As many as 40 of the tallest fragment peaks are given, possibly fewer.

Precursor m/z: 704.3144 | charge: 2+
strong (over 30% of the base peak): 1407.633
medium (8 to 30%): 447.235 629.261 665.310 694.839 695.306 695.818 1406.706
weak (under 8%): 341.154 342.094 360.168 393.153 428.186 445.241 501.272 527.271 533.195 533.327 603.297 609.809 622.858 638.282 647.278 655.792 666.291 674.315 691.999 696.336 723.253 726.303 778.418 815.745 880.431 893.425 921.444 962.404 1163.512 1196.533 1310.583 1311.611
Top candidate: PNESSDISMANSR (confidence 99%)
Mods: none
Molecular formula: C54H90N18O24S
Calculated mass: 1406.6096 Da
Precursor mass error: +3.3 ppm
Explained intensity: 50%
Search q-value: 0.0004
Termini: one end was not made by the enzyme
Identified fragments: b_4 428.186 | y_4 447.235 | y_12-NH3++ 647.278 | y_12++ 655.792 | y_6 665.310 | b_7-NH3 726.303 | y_8 893.425 | y_11 1196.533 | y_12 1310.583 | precursor 1407.633

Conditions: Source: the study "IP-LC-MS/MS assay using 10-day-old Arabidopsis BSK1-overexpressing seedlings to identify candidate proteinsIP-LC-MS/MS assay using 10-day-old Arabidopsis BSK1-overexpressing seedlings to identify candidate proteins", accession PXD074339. Biological source: Arabidopsis thaliana. Experimental condition: material: seedlings; time: 10 days; extract: anti-GFP immunoprecipitation. The digestion used trypsin. How were the spectra acquired? On timsTOF Pro, using CID.